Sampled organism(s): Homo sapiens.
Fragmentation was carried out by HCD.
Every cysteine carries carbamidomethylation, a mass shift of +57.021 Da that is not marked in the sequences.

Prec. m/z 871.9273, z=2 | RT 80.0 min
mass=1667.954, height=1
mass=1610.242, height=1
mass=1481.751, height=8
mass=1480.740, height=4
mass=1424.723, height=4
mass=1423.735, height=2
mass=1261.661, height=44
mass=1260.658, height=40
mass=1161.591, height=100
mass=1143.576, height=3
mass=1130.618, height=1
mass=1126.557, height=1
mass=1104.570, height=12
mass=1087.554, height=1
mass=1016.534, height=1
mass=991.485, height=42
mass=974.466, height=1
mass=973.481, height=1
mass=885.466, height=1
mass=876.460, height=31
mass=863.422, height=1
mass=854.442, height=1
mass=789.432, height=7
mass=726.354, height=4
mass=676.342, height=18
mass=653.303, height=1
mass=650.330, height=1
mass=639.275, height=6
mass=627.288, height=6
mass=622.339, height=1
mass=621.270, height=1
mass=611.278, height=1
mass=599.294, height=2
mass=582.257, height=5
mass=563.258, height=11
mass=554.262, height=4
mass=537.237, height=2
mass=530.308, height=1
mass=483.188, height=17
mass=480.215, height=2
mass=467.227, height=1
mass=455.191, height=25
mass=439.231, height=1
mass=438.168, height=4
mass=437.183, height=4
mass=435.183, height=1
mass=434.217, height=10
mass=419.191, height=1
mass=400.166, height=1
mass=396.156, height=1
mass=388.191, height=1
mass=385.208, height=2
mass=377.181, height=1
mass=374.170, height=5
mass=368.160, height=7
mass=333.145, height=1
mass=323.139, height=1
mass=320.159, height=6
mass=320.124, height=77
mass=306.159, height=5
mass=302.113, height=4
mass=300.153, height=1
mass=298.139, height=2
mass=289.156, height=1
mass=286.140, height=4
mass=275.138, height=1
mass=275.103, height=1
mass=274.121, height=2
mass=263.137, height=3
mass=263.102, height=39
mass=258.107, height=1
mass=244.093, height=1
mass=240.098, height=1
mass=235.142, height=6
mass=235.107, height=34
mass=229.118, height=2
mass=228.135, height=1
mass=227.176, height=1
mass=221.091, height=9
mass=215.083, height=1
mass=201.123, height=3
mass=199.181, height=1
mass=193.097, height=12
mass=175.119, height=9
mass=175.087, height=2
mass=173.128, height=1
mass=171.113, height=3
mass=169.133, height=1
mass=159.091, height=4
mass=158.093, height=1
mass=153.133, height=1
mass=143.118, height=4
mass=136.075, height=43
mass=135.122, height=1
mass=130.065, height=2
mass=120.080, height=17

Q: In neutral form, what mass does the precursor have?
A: 1741.840 Da = 2 × (m/z − 1.00728).

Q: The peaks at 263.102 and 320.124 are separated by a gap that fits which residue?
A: With a residue mass of 57.021, glycine (G) matches the gap of 57.022.

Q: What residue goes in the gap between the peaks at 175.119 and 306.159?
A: The gap comes to 131.040. The residue that fits is methionine (M), residue mass 131.040.

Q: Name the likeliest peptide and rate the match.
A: DFGYVGIDSILEQMR - very high

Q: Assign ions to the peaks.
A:
Imm-F 120.080
Imm-Y 136.075
internal GI-CO 143.118
y1-NH3 158.093
internal GI 171.113
internal SI-CO 173.128
y1 175.119
internal GY-CO 193.097
internal IL-CO 199.181
internal SI 201.123
internal GY 221.091
internal IL 227.176
internal ID 229.118
a2 235.107
internal YV-CO 235.142
internal EQ-H2O 240.098
internal EQ 258.107
b2 263.102
internal YV 263.137
internal GID 286.140
b3-H2O 302.113
y2 306.159
b3 320.124
internal GYV 320.159
internal FGY 368.160
internal GYVG 377.181
internal VGID 385.208
y3 434.217
a4 455.191
internal FGYV 467.227
b4 483.188
a5 554.262
y4 563.258
b5 582.257
a6 611.278
b6-H2O 621.270
b6 639.275
y5 676.342
y6 789.432
y7 876.460
y8-H2O 973.481
y8-NH3 974.466
y8 991.485
y9 1104.570
y10-H2O 1143.576
y10 1161.591
y11 1260.658
y11 iso1 1261.661
y13 1480.740

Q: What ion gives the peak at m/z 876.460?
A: What appears at m/z 876.460 is y7, namely the last 7 residues (SILEQMR), charge 1+.

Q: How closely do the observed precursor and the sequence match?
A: The deviation from the calculated m/z of 871.9245 is +3.2 ppm.

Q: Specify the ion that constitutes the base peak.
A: That peak, m/z 1161.591, is y10: the last 10 residues (GIDSILEQMR), charge 1+.

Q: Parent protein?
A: Septin-9 (SEPTIN9, Q9UHD8), residues 275 to 289.